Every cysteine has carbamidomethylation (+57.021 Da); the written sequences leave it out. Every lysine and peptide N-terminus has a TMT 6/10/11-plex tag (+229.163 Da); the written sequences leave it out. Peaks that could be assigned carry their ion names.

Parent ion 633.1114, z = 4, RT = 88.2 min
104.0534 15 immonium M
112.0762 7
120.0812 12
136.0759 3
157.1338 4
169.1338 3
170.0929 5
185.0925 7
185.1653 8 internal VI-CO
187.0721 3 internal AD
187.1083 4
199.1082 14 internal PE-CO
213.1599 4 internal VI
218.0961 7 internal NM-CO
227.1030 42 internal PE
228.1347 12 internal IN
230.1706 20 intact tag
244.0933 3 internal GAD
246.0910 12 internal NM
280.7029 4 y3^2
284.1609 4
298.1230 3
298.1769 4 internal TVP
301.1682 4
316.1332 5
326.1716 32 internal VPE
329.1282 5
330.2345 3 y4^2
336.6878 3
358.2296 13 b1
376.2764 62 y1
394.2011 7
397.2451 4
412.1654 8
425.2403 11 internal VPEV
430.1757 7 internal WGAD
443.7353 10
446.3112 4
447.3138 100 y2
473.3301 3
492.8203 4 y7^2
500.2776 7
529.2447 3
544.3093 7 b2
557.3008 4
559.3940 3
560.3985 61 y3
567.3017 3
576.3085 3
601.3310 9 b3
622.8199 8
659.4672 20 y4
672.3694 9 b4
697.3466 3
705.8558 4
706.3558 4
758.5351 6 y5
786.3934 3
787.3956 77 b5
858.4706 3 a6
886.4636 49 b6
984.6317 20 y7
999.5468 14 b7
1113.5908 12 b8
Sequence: QWGADVINMTTVPEVVLAK - near certain
PTMs: only the fixed ones; Elemental formula: C109[13C]8H191N25[15N]2O32S; Error: +3.4 ppm; Share of listed intensity explained: 82%; Protein match: S-methyl-5'-thioadenosine phosphorylase (MTAP, A0A669DRS7); Location: 210-228; Residues whose order the peaks leave open: M9-V12, P13-E14

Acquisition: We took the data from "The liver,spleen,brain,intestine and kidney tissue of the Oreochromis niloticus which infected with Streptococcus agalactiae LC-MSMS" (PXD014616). Species: Oreochromis niloticus niloticus. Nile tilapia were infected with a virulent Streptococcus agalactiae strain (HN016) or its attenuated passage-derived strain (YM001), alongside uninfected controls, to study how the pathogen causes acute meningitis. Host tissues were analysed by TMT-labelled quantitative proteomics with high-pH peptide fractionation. Experimental condition: fraction: 5. The sample was digested using trypsin. Note that the data were acquired on Q Exactive with HCD fragmentation.